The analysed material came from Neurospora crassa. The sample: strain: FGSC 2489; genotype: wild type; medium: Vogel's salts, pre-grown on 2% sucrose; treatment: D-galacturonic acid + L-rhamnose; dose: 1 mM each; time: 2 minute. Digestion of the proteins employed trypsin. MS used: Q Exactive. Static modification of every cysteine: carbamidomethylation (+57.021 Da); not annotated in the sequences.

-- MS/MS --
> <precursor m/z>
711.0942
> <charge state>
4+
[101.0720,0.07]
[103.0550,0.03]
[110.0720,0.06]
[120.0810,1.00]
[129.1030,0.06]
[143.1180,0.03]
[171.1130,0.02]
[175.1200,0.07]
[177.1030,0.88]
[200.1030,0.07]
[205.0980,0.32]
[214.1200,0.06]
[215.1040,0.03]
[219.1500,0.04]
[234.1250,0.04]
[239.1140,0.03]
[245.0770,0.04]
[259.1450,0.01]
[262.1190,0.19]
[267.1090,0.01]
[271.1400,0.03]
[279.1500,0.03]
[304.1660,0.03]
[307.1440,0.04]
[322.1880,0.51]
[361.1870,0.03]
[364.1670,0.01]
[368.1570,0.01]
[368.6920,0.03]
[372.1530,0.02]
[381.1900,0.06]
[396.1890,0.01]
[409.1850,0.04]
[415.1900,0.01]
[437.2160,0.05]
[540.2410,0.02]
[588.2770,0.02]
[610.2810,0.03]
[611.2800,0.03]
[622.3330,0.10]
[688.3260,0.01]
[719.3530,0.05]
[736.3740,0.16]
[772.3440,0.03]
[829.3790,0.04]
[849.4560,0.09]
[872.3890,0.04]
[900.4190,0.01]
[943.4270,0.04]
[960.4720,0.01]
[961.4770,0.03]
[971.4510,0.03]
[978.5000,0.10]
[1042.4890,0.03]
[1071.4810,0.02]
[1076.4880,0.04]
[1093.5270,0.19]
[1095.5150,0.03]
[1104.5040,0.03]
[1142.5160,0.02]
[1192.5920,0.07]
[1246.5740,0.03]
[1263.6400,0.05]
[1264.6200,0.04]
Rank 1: GFGFVNFTTHEAAAQAVDELNGKDFR
Confidence: very high
Mods: none; Chemical formula: C127H185N35O40; Calculated mass: 2840.3518 Da; Protein match: Polyadenylate-binding protein, cytoplasmic and nuclear (pabp-1, Q7S6N6); Location: 282-307; Taxon: Neurospora crassa; Residues whose order the peaks leave open: G1-F2, V5-T9, H10-Q15, G22-K23
Fragment matches: {"immonium Q": 101.0720, "immonium H": 110.0720, "immonium F": 120.0810, "AV-CO internal": 143.1180, "AV internal": 171.1130, "y1": 175.1200, "a2": 177.1030, "AQ internal": 200.1030, "b2": 205.0980, "VN internal": 214.1200, "VD internal": 215.1040, "a3": 234.1250, "TH internal": 239.1140, "DE internal": 245.0770, "b3": 262.1190, "HE internal": 267.1090, "AAQ internal": 271.1400, "GFV internal": 304.1660, "y2": 322.1880, "FVN internal": 361.1870, "THE internal": 368.1570, "y6 2+": 368.6920, "a4": 381.1900, "b4": 409.1850, "y3": 437.2160, "b11-H2O 2+": 610.2810, "y5": 622.3330, "y6-NH3": 719.3530, "y6": 736.3740, "y7": 849.4560, "y8-NH3": 961.4770, "b9": 971.4510, "y8": 978.5000, "y9-NH3": 1076.4880, "y9": 1093.5270, "y10": 1192.5920, "y11": 1263.6400}